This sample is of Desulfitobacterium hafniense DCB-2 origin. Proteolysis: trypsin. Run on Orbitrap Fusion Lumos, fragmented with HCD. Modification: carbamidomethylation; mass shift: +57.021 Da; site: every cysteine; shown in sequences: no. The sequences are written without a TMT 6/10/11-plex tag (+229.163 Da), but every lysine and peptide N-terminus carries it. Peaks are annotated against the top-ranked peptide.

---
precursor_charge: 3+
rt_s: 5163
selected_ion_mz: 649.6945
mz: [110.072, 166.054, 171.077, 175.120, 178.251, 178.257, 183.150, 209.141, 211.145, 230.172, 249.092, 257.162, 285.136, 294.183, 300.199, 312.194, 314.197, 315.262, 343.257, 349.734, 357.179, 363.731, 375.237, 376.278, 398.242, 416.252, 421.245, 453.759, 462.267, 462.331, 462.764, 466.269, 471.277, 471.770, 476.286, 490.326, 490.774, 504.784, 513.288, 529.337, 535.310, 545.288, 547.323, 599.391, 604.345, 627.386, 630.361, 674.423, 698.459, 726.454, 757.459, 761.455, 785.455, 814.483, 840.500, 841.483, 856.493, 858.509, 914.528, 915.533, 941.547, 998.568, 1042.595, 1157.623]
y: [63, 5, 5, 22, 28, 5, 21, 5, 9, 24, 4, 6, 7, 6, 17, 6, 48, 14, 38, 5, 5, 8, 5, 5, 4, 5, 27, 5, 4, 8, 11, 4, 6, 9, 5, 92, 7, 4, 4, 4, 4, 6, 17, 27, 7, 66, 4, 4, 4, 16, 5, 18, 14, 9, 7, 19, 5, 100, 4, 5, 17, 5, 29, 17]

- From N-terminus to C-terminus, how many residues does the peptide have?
  Peptide length = 15 residues.

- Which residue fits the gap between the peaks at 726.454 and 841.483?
  Difference 115.029, in line with aspartate (D) (residue mass 115.027).

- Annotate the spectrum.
  110.072: Imm-H
175.120: y1
183.150: int PI-CO
211.145: int PI
230.172: whole tag
249.092: int TM[+15.9949]
257.162: y2-NH3
285.136: int FH
294.183: int PIT-H2O
312.194: int PIT
314.197: b3 2+
315.262: a1
343.257: b1
363.731: b4 2+
375.237: y3
421.245: b5 2+
462.331: a2
462.764: b6-H2O 2+
471.770: b6 2+
476.286: y4
490.326: b2
545.288: b7 2+
547.323: y5
599.391: a3
627.386: b3
630.361: y6-H2O
698.459: a4
726.454: b4
761.455: y7
840.500: y8-H2O
841.483: b5
858.509: y8
941.547: y9-CH4SO
1042.595: y10-CH4SO
1157.623: y11-CH4SO

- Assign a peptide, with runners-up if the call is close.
  1. IFHVDTM[+15.9949]PITATTVR (almost certain)

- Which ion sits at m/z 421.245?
  m/z 421.245, ion b5 2+, the first 5 residues (IFHVD), charge 2+.

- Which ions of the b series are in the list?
  b1, b2, b3, b4, b5, b6 and b7.